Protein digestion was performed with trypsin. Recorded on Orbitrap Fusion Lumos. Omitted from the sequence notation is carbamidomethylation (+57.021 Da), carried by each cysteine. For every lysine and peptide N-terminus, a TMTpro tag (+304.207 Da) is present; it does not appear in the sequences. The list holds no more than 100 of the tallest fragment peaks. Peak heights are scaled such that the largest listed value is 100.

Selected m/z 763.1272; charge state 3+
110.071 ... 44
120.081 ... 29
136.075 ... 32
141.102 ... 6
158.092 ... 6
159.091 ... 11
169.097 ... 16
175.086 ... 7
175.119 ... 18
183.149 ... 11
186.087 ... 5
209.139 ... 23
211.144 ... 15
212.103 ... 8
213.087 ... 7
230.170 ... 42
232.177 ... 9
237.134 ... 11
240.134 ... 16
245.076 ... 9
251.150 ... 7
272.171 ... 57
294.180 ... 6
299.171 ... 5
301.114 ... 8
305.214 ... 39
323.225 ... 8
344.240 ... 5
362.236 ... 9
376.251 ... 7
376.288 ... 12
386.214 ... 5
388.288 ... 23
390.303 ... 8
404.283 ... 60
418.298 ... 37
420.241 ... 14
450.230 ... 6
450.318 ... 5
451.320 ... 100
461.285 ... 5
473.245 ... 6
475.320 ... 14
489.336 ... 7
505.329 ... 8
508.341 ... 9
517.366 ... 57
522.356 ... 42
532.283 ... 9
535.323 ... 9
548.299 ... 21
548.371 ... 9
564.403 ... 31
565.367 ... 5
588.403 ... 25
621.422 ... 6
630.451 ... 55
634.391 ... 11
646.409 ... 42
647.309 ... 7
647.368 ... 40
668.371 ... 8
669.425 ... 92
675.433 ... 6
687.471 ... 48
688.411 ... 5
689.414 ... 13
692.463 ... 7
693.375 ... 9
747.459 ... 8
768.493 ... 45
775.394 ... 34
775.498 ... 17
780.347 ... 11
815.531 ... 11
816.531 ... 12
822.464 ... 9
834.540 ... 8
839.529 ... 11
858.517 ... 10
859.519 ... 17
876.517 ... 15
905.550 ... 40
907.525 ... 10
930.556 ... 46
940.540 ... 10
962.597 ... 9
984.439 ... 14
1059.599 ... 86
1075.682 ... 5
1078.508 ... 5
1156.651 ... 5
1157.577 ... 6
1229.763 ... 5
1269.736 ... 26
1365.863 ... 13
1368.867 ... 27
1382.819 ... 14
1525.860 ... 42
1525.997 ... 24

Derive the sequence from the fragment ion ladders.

The uncharged mass of the precursor at m/z 763.1272 (3+) is 2286.360 Da.

The y series goes from the C-terminus, and its starting value is water plus a proton (19.018):
y1 451.320: +432.302 = K(+304.21)
y2 522.356: +71.036 = A
y3 669.425: +147.069 = F
y4 768.493: +99.068 = V
y5 905.550: +137.057 = H
Gap from the last y ion to MH+: 1381.82 = an unread stretch

b-ion ladder, read starting at the N-terminus, from a single proton (1.007):
b1 404.283: +403.276 = V with the terminal +304.21
b2 517.366: +113.083 = L/I
b3 630.451: +113.085 = L/I
b4 687.471: +57.020 = G
b5 815.531: +128.060 = Q
b6 930.556: +115.025 = D
b7 1059.599: +129.043 = E
b8 1156.651: +97.052 = P
b9 1269.736: +113.085 = L/I
b10 1382.819: +113.083 = L/I

The spectrum is assigned to VLLGQDEPLIHVFAK, calculated mass 2286.360 Da. Telling L from I takes more than these masses.

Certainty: almost certain, 99%
Fragment ions: y1+ (451.320), y2+ (522.356), y3+ (669.425), y4+ (768.493), y5+ (905.550), b1+ (404.283), b2+ (517.366), b3+ (630.451), b4+ (687.471), b5+ (815.531), b6+ (930.556), b7+ (1059.599), b8+ (1156.651), b9+ (1269.736), b10+ (1382.819), y2-NH3+ (505.329), a1+ (376.288), internal GQ-CO (158.092), internal PL-CO (183.149), internal GQ (186.087), internal HV-CO (209.139), internal PL (211.144), internal HV (237.134), internal DE (245.076), internal IH (251.150), internal LGQ (299.171), internal GQD (301.114), internal PLIH (461.285), imm(H) (110.071), imm(F) (120.081), intact tag (305.214)